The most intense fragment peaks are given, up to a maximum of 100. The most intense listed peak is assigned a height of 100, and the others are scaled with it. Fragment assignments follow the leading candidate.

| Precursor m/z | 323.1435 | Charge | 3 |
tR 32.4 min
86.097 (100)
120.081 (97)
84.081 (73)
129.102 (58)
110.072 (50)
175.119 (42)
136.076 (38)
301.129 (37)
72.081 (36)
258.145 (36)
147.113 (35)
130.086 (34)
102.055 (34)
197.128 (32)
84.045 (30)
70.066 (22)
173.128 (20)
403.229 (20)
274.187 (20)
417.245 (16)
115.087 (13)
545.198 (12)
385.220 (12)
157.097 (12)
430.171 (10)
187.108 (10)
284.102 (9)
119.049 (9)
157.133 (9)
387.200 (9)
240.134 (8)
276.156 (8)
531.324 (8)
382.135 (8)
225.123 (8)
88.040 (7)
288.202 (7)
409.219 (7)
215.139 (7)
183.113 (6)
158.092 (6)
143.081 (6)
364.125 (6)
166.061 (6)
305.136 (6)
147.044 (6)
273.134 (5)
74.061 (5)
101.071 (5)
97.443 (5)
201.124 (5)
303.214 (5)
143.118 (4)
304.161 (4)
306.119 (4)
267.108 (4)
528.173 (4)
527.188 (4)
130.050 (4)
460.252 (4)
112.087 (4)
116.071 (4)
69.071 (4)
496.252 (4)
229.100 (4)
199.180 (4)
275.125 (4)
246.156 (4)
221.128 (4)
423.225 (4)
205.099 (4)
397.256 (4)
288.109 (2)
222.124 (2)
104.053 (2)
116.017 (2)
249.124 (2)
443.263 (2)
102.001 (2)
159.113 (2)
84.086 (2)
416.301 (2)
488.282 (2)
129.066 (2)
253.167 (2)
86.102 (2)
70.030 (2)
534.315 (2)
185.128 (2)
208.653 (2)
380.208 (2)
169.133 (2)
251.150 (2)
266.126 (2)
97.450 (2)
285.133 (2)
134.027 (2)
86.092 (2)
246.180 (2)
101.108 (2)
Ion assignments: y1 +K at 147.113, y1++ at 74.061, y2 +E at 276.156, y3 +F at 423.225, b2 +YH at 301.129, b3 +E at 430.171, b4 +D at 545.198, y1-H2O at 129.102, y1-NH3 at 130.086, y2-H2O at 258.145, b4-H2O at 527.188, a2 at 273.134, internal HED-H2O at 364.125, internal HED at 382.135, E-H2O immonium at 84.045, K-NH3 immonium at 84.081, D immonium at 88.040, K immonium at 101.108, E immonium at 102.055, H immonium at 110.072, F immonium at 120.081, Y immonium at 136.076
Likeliest peptide: YHEDFEK (probable)
Chemical formula: C44H58N10O15
Precursor mass error: +0.4 ppm
Backbone bonds with an ion: 5 of 6
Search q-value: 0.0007
Precursor neutral mass: 966.409 Da
Residues the ladder does not order: Y1-H2

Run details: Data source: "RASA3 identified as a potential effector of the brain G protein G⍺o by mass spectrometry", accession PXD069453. The specimen is from Mus musculus. Sample details: material: whole brain lysate immunoprecipitate; treatment: anti-Gαo IP, GTPγS; dose: 100 µM nucleotide; extract: gel plug in-gel tryptic digest. Cleaved with trypsin. Instrument and fragmentation method: Q Exactive Plus, HCD.